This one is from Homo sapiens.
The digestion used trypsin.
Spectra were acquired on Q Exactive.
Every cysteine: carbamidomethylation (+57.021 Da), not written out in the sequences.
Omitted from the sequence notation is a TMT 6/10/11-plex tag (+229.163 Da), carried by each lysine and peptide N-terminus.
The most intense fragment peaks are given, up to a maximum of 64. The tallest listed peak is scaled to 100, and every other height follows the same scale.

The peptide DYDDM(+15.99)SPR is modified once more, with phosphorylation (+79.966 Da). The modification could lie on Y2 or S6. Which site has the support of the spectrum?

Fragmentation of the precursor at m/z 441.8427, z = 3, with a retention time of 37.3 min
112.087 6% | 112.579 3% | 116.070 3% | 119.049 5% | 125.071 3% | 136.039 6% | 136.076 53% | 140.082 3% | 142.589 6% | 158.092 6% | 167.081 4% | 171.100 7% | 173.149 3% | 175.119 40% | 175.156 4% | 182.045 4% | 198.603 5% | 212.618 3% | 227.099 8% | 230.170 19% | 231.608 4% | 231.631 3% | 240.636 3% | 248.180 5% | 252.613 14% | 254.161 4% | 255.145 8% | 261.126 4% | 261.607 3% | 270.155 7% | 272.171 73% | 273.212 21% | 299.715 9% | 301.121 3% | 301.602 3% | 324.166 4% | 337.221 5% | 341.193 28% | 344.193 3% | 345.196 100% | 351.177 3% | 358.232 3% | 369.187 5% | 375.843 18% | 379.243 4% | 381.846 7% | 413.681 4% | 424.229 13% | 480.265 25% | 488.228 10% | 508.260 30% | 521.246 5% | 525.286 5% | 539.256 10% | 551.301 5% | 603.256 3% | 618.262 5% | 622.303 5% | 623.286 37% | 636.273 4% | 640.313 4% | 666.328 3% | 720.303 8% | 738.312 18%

The modification resides on S6; written in full, DYDDM(+15.99)S(+79.97)PR. Fits S6, not Y2: b2 at 508.260, b3 at 623.286 and b4 at 738.312.

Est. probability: 0.99
Assigned peaks: 345.196 b1, 272.171 y2, 136.076 immonium Y, 175.119 y1, 623.286 b3, 508.260 b2, 341.193 y3-H3PO4, 480.265 a2, 230.170 intact tag, 738.312 b4, 488.228 y4-H3PO4, 255.145 y2-NH3, 720.303 b4-H2O, 171.100 y3-H3PO4^2+, 158.092 y1-NH3, 112.087 immonium R-NH3, 254.161 y2-H2O, 603.256 y5-H3PO4